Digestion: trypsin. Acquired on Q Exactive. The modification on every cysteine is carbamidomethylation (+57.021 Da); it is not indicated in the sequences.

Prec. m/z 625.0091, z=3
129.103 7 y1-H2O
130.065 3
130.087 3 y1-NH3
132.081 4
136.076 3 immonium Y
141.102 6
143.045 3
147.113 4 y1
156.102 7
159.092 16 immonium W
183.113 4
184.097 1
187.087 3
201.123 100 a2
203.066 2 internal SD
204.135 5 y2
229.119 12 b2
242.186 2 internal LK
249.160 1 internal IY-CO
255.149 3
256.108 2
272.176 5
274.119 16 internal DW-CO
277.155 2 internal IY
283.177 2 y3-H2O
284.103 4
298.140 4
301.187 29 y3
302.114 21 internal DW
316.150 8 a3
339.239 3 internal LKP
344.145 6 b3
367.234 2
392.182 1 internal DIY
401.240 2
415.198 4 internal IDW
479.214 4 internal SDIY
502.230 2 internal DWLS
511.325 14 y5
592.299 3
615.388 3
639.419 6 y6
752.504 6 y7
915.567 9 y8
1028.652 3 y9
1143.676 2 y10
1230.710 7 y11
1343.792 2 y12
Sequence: DIDWLSDIYLKPLPGK
P(correct): 0.99
Formula: C89H137N19O25
Precursor mass error: +1.2 ppm
Matched intensity: 83%
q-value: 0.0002
Observed mass: 1872.005 Da
Order taken from the database: D1-I2, P12-L13